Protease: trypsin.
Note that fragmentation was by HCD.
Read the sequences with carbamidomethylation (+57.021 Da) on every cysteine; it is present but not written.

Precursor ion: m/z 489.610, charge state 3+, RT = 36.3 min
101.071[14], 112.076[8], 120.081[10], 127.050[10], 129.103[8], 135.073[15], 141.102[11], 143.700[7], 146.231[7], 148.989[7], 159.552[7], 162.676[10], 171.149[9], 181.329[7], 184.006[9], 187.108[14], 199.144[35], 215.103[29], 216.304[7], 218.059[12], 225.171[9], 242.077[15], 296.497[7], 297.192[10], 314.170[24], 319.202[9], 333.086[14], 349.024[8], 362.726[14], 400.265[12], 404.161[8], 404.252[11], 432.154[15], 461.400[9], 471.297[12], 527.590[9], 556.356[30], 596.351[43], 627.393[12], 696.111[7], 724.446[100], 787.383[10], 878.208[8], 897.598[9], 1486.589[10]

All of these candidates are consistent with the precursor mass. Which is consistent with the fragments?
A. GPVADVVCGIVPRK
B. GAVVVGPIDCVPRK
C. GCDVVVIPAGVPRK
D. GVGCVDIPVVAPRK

The answer is C. Matched b and y fragment ions: 1 for A, 1 for B, 8 for C and 2 for D.

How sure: 0.99
Peaks accounted for: y(3) (400.265) | y(5) (556.356) | y(6) (627.393) | y(7) (724.446) | y(7)(2+) (362.726) | b(2) (218.059) | b(3) (333.086) | b(4) (432.154) | y(1)-H2O (129.103) | a(4) (404.161) | internal DVV (314.170)